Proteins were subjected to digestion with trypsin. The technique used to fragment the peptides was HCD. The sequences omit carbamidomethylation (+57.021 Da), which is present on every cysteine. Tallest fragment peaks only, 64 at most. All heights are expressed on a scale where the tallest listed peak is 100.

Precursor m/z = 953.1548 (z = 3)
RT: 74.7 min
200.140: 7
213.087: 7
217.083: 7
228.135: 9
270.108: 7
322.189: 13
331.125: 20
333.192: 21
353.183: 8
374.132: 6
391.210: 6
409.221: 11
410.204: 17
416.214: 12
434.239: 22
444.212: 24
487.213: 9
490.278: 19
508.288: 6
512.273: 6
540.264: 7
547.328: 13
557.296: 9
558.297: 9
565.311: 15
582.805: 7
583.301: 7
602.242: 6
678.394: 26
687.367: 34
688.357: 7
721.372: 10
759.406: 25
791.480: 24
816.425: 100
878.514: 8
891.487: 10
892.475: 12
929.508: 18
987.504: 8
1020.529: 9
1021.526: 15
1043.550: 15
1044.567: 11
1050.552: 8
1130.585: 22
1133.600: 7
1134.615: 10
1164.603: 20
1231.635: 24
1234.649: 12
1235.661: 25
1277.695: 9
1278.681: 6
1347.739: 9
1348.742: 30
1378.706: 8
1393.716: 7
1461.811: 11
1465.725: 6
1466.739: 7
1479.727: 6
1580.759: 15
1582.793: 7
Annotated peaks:
m/z 200.14: internal NI-CO
m/z 213.09: internal PD
m/z 228.14: internal NI
m/z 270.11: internal GPD
m/z 322.19: b3
m/z 333.19: y2
m/z 374.13: internal SGDN
m/z 391.21: b4-H2O
m/z 409.22: b4
m/z 416.21: internal TSNI
m/z 434.24: y3
m/z 490.28: b5-H2O
m/z 508.29: b5
m/z 547.33: y4
m/z 565.31: b6
m/z 582.81: b12++
m/z 583.30: b12++ isotope
m/z 678.39: b7
m/z 688.36: b14-NH3++
m/z 759.41: y6
m/z 791.48: b8
m/z 816.43: y7
m/z 878.51: b9
m/z 929.51: y8
m/z 1021.53: b20++
m/z 1043.55: y9
m/z 1050.55: b11
m/z 1130.59: y10
m/z 1164.60: b12
m/z 1231.64: y11
m/z 1277.70: b13
m/z 1378.71: y12
m/z 1393.72: y26++
m/z 1465.73: y13
m/z 1466.74: y13 isotope
m/z 1479.73: b15
m/z 1580.76: y14
Interpretation: ALHSVGLLSGDNIDSFTSNIGPDLTWK
Conf.: very strong
Calculated monoisotopic mass: 2856.4294 Da
Precursor error: +4.6 ppm
Explained intensity: 63%
Backbone bonds with an ion: 22 of 26
Measured neutral mass: 2856.443 Da
Order taken from the database: L2-H3, G10-D11, P22-D23, W26-K27